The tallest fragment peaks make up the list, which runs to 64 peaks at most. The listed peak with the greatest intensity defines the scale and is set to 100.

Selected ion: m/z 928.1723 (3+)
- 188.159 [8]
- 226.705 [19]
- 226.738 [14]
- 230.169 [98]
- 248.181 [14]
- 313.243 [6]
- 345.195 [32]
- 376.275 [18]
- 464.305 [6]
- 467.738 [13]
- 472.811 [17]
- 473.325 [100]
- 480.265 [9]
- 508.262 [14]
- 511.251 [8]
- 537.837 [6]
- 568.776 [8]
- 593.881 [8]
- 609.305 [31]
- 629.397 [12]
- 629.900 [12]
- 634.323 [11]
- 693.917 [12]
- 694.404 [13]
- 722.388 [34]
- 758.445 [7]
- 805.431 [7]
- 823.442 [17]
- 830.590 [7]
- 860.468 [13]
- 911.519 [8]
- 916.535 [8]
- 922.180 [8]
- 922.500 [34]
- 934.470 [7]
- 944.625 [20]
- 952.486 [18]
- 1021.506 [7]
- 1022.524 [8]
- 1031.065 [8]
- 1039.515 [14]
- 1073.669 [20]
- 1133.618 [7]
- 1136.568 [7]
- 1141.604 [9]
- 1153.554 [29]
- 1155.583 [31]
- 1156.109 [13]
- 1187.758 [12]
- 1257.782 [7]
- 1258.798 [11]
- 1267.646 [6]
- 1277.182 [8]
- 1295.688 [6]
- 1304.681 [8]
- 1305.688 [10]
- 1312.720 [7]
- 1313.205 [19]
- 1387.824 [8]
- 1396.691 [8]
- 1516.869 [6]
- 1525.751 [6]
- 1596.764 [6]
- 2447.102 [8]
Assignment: [+229.1629]-DYTLTESNIEEALENK[+229.1629]PK[+229.1629] picked at isotope +1
Estimated confidence: weak
Other contenders: [+229.1629]-DYTLTESN[+0.9840]IEEALENK[+229.1629]PK[+229.1629] - very weak
Peak assignments (top candidate): 230.169: intact tag, 345.195: b1, 376.275: y1, 464.305: y4-NH3++, 472.811: y4++, 473.325: y2, 480.265: a2, 508.262: b2, 593.881: y6++, 609.305: b3, 629.397: y7++, 629.900: y7++ isotope, 693.917: y8++, 694.404: a4, 722.388: b4, 758.445: y9++, 805.431: b5-H2O, 823.442: b5, 830.590: y3, 922.180: precursor-NH3+++, 922.500: precursor-NH3+++ isotope, 934.470: b6-H2O, 944.625: y4, 952.486: b6, 1021.506: b7-H2O, 1022.524: b7-H2O isotope, 1039.515: b7, 1073.669: y5, 1153.554: b8, 1257.782: y7, 1258.798: y7 isotope

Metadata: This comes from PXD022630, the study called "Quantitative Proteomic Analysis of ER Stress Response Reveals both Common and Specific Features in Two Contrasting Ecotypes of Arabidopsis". The sample was obtained from Arabidopsis thaliana. Sample details: material: whole seedlings. Digested with trypsin. Data were collected with HCD fragmentation on Q Exactive.